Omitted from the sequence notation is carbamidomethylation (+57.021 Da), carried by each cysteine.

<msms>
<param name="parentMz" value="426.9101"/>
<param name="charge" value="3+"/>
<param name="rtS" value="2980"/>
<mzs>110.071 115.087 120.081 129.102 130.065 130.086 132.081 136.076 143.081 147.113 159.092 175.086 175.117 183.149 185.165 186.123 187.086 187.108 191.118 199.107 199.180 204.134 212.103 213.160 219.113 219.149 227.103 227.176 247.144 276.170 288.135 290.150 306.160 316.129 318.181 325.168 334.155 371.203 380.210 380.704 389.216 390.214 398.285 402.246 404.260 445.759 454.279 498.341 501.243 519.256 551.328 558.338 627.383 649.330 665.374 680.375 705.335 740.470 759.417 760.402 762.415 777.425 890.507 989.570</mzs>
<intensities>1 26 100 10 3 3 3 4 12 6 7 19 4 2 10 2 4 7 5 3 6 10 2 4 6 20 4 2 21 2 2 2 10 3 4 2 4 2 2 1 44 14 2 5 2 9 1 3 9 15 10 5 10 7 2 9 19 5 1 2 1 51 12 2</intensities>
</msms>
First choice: AAFVLPEFTRK [99%]
Formula: C61H95N15O15 | Precursor error: -3.7 ppm | Bonds covered: 8 of 10 | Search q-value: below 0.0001 | Protein match: Spermidine synthase (Srm, Q64674) | Taxon: Mus musculus | Measured neutral mass: 1277.708 Da
Fragment assignments:
- y1, 147.113
- y3, 404.260
- y4, 551.328
- y4^2+, 276.170
- y5, 680.375
- y6, 777.425
- y7, 890.507
- y7^2+, 445.759
- y8, 989.570
- b2, 143.081
- b3, 290.150
- b4, 389.216
- y1-H2O, 129.102
- y1-NH3, 130.086
- y6-H2O, 759.417
- y6-NH3, 760.402
- y6-H2O^2+, 380.210
- y6-NH3^2+, 380.704
- b4-H2O, 371.203
- a2, 115.087
- int VL-CO, 185.165
- int AF-CO, 191.118
- int PE-CO, 199.107
- int VL, 213.160
- int AF, 219.113
- int FV-CO, 219.149
- int PE, 227.103
- int FV, 247.144
- int AFV, 318.181
- imm(F), 120.081

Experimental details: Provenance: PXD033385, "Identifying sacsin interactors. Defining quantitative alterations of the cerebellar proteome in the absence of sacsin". Species listed for the study: Homo sapiens and Mus musculus. The sample: strain: C57BL/6; material: cerebellum; genotype: Sacs knockout; extract: whole tissue lysate (8 M urea); method: Orbitrap Exploris 480. Protease: trypsin. Fragmentation was carried out by HCD.